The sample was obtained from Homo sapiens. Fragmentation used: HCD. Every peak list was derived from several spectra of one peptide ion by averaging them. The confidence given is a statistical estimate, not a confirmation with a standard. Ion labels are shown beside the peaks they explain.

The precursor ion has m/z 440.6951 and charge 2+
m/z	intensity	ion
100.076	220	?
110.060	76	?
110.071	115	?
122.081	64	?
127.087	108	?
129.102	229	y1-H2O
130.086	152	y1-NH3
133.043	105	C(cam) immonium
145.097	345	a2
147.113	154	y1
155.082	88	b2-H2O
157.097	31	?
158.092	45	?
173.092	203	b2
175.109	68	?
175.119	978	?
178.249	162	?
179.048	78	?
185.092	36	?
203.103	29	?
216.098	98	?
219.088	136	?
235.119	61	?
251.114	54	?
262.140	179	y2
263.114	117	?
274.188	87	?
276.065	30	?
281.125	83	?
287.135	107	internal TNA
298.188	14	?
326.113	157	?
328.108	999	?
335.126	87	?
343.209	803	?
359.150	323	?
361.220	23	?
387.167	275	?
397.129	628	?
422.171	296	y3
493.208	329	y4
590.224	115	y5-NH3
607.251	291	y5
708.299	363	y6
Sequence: ATTNAC[Carbamidomethyl]DK
Certainty: secure, 99%
Modifications: carbamidomethylation on C6
Elemental formula: C33H57N11O15S
Monoisotopic mass: 879.3756 Da
Protein's organism: Homo sapiens